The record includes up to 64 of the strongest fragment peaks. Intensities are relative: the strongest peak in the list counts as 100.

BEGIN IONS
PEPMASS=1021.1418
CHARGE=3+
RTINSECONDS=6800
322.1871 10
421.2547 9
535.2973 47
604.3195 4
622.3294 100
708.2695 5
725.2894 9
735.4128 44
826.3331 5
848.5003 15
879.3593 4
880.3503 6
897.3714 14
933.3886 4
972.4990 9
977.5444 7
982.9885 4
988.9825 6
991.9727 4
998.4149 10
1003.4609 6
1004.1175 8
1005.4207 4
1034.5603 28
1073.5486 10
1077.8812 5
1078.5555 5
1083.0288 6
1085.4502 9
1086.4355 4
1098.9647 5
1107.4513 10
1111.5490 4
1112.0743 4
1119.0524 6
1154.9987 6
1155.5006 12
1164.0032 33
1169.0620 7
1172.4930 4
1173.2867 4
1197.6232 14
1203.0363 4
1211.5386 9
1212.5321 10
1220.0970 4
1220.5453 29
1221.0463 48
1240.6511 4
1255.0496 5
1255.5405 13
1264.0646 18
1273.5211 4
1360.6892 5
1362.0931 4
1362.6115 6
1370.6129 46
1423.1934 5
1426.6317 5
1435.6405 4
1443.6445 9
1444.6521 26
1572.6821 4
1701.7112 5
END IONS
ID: QMSTNYTATSSTGLQ(+0.98)EYYGEILSNVFR (almost certain)
Mods: deamidation on Q15
Theoretical neutral mass: 3060.4022 Da
Mass error: +0.4 ppm
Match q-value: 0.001
Neutral mass: 3060.404 Da
Residues the ladder does not order: Q1-Y6, G13-L14, F26-R27
Annotated peaks: y2 at 322.1871 | y3 at 421.2547 | y4 at 535.2973 | y5-H2O at 604.3195 | y5 at 622.3294 | b6-NH3 at 708.2695 | b6 at 725.2894 | y6 at 735.4128 | b7 at 826.3331 | y7 at 848.5003 | b8-H2O at 879.3593 | b8-NH3 at 880.3503 | b8 at 897.3714 | y8 at 977.5444 | y17++ at 988.9825 | b9 at 998.4149 | y9 at 1034.5603 | y19++ at 1083.0288 | b10 at 1085.4502 | y21++ at 1169.0620 | b11 at 1172.4930 | y10 at 1197.6232 | b12-H2O at 1255.5405 | b12 at 1273.5211 | y11 at 1360.6892 | b14-NH3 at 1426.6317 | b14 at 1443.6445 | b15 at 1572.6821 | b16 at 1701.7112

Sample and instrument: The sample was digested using trypsin. How were the spectra acquired? On LTQ Orbitrap Velos, using CID.